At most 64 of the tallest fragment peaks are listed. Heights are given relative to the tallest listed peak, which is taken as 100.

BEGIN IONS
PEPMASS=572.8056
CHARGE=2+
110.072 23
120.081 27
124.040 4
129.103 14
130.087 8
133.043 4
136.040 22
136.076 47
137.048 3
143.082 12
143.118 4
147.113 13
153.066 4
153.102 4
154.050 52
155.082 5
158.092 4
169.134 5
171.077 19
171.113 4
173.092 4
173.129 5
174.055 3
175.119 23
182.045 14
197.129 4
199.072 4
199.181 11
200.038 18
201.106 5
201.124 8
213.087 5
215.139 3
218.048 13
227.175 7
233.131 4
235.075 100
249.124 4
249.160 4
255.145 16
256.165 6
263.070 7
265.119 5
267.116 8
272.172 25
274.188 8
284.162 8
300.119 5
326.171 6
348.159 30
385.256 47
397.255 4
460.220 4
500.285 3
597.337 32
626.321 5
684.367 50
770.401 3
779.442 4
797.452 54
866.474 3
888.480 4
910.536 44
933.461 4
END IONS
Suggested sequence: SM(+15.99)ILSPDIPR
P(correct): 0.99
Modified residues: oxidation on M2; Precursor mass error: +0.7 ppm; Matched intensity: 56%; Bond coverage: 8 of 9; Residues the ladder does not order: S1-M2
Peaks accounted for: y1-NH3 158.09, b2-CH4SO 171.08, internal-LS-CO 173.13, y1 175.12, internal-IL-CO 199.18, internal-LS 201.12, internal-PD 213.09, internal-IL 227.18, b2 235.08, y2-NH3 255.15, y2 272.17, b3-CH4SO 284.16, internal-SPD 300.12, internal-PDI 326.17, b3 348.16, y3 385.26, y4 500.29, y5 597.34, y6 684.37, y7-H2O 779.44, y7 797.45, y8 910.54

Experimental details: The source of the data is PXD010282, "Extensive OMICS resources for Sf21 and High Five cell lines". Species in the dataset: Spodoptera frugiperda and Trichoplusia ni. Recorded for this sample: strain: Sf21; material: cells; extract: tryptic peptides, high pH reversed-phase prefractionated; method: MaxQuant Andromeda peak list, HCD FTMS. Proteolytic enzyme: trypsin. Peaks come from MaxQuant's processed lists, in which most multiply charged fragments are given as 1+.